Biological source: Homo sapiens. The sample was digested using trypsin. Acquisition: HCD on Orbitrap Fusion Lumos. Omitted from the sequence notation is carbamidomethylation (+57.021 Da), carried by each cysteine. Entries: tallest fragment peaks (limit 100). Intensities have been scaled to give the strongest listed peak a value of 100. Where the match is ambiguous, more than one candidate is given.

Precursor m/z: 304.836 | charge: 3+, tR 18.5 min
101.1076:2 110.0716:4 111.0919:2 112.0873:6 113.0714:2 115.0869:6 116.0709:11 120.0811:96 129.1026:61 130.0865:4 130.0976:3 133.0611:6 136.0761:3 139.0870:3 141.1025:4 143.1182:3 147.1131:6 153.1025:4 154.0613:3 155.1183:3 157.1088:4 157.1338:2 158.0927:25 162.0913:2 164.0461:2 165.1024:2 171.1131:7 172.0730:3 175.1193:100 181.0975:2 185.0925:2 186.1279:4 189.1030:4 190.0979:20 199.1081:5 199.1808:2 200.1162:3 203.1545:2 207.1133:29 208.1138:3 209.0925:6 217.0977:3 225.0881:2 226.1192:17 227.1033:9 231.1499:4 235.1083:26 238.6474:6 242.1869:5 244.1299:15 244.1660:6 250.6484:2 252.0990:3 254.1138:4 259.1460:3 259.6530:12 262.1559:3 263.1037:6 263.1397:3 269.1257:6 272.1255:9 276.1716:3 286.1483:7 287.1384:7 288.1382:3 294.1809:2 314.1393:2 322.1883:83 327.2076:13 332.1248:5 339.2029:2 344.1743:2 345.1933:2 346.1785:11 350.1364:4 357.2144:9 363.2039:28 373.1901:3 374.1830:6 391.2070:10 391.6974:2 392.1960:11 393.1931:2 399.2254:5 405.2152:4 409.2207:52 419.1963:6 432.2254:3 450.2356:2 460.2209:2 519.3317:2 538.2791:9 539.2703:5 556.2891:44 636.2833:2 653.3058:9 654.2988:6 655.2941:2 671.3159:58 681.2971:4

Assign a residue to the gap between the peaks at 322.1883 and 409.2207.
Gap 87.0324: serine (S), residue mass 87.0320.

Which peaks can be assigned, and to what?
{"y1": 175.1193, "y2": 322.1883, "y3": 409.2207, "y4": 556.2891, "y5": 671.3159, "b2": 242.1869, "b3": 357.2144, "y1-H2O": 157.1088, "y1-NH3": 158.0927, "y3-H2O": 391.2070, "y3-NH3": 392.1960, "y4-H2O": 538.2791, "y5-H2O": 653.3058, "y6-NH3²⁺": 391.6974, "b3-H2O": 339.2029, "b4-NH3²⁺": 244.1299, "FS-CO internal": 207.1133, "FS-H2O internal": 217.0977, "FS internal": 235.1083, "DF internal": 263.1037, "DFS-H2O internal": 332.1248, "DFS internal": 350.1364, "imm. K": 101.1076, "imm. R-NH3": 112.0873, "imm. F": 120.0811}

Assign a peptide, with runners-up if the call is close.
LKDFSFR
Reliability: confident

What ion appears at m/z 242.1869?
The m/z 242.1869 peak is b2, meaning the first 2 residues (LK), charge 1+.

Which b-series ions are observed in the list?
b2 and b3.

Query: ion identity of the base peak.
Ion: y1. m/z: 175.1193. Corresponds to the last residue (R), charge 1+.

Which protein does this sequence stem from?
Lysosomal acid phosphatase (ACP2, P11117), residues 235 to 241.